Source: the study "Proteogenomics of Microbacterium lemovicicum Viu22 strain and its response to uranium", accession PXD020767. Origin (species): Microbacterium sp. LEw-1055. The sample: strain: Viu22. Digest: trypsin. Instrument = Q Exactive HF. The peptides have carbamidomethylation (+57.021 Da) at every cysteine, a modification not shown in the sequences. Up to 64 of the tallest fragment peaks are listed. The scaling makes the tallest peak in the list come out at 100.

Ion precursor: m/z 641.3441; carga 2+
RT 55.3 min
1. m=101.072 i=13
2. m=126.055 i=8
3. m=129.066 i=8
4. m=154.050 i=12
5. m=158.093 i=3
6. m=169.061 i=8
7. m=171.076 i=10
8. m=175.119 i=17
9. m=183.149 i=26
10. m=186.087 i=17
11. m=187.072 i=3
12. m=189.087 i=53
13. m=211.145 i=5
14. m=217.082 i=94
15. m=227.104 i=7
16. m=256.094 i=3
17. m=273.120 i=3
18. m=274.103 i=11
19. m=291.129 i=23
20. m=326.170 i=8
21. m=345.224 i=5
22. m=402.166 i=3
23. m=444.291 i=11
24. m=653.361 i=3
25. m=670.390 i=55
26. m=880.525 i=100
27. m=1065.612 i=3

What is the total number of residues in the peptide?
A total of 12 residues.

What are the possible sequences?
SEGQPIPEVGLR (prob. 99%)

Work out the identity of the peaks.
imm(Q) 101.072; y1-17 158.093; internal EG-18 169.061; y1 175.119; internal PI-28 183.149; internal GQ 186.087; internal EG 187.072; a2 189.087; internal PI 211.145; b2 217.082; internal PE 227.104; b3-18 256.094; b3 274.103; internal PEV 326.170; y3 345.224; b4 402.166; y4 444.291; y6-17 653.361; y6 670.390; y8 880.525; y10 1065.612

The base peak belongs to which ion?
At m/z 880.525 the ion is y8, which denotes the last 8 residues (PIPEVGLR), charge 1+.

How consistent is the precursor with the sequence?
The expected m/z is 641.3435, making the error +0.9 ppm.

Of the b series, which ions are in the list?
b2, b3 and b4.

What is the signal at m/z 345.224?
m/z 345.224: y3, the last 3 residues (GLR), charge 1+.